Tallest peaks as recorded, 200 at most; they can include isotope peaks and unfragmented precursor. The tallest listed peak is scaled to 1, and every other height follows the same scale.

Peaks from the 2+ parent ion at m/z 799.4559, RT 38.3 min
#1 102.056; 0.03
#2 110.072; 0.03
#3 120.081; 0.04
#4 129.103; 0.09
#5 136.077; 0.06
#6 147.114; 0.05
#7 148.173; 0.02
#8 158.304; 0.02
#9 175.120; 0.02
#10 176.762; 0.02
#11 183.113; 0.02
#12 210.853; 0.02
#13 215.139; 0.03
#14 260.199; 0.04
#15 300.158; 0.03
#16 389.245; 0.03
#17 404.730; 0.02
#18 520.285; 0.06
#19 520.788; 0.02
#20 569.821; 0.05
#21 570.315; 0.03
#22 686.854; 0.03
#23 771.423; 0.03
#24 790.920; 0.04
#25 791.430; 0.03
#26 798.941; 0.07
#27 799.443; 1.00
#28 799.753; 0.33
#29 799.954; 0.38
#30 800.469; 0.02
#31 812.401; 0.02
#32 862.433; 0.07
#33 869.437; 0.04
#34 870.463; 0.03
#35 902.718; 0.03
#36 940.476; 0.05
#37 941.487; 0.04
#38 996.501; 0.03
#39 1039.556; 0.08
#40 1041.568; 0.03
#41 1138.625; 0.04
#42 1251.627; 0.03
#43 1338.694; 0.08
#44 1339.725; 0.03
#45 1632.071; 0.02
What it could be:
1. RGIEQAVDAVVAELK (very high, 99%)
Precursor error: +8.6 ppm; Explained intensity: 23%; Cleavages seen: 7 of 14; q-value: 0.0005; Source protein: Chaperonin GroEL (groEL, A0A8S0XW11); Residues: 117-131; Measured neutral mass: 1596.897 Da; Residues the ladder does not order: R1-D8
Fragment annotation: 129.103 y1-18; 1039.556 b10; 1338.694 b13; 520.285 b10^2; 569.821 b11^2; 940.476 b9; 147.114 y1; 260.199 y2; 941.487 b9 M+1; 1138.625 b11; 790.920 prec-17^2; 869.437 b8; 389.245 y3; 300.158 internal-GIE; 102.056 Imm-E; 520.788 b10^2 M+1

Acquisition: The biological source of the sample is Acididesulfobacillus acetoxydans. The sample: strain: DSM 29876; material: cells; medium: anoxic basal medium with glycerol and yeast extract; time: mid-exponential phase; treatment: nitrate as electron acceptor (20 mM nitrate). Proteins were subjected to digestion with trypsin. The instrument in this experiment was Orbitrap Exploris 480; ions were fragmented by HCD.